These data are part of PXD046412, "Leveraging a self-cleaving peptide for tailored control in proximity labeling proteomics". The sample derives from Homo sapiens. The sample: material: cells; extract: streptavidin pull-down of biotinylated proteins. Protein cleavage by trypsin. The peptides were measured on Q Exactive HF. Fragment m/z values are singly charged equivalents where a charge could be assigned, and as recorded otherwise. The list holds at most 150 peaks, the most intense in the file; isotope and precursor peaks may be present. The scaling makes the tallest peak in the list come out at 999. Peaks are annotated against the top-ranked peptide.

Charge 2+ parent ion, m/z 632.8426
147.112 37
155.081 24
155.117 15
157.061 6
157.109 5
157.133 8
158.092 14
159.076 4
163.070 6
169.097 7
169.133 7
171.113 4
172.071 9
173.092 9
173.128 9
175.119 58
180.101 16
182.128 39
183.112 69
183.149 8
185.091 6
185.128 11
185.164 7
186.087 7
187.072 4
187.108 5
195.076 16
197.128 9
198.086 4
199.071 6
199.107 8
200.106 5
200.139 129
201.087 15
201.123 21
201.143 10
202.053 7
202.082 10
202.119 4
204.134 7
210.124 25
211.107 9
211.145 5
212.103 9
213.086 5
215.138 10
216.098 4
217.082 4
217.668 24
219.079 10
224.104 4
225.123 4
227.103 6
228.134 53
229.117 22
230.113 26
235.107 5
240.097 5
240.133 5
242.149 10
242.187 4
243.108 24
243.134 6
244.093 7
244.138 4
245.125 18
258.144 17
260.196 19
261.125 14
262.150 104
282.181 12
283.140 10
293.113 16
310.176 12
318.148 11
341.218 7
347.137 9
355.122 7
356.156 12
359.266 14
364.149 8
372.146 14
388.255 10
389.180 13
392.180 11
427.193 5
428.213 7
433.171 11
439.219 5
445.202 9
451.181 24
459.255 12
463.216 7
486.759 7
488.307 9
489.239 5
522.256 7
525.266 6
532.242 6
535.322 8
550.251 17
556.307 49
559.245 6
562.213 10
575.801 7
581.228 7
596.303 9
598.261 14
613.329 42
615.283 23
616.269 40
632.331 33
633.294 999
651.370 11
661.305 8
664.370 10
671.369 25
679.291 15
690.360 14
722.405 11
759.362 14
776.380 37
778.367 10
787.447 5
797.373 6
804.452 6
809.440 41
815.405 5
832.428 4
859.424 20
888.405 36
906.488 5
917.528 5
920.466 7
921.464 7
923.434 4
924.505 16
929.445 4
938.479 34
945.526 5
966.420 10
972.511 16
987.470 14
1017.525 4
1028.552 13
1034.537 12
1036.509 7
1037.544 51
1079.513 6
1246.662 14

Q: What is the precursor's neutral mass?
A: First m/z − 1.00728, then × 2: 1263.671 Da.

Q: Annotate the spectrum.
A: y1 147.112 | y2 260.196 | y3 359.266 | y4 488.307 | y5 651.370 | y6 722.405 | y7 809.440 | y8 938.479 | y9 1037.544 | b2 228.134 | y2-H2O 242.187 | y8-H2O 920.466 | b2-H2O 210.124 | b2-NH3 211.107 | b3-NH3 310.176 | b4-NH3 439.219 | b5-H2O 525.266 | b6-H2O 596.303 | b7-H2O 759.362 | b8-H2O 888.405 | b9-H2O 987.470 | a2 200.139 | AYE internal 364.149 | YEV internal 392.180 | ESAY internal 451.181 | AYEV internal 463.216 | a2 isotope 201.143 | y8-H2O isotope 921.464

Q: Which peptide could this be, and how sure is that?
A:
1. QVVESAYEVIK	very strong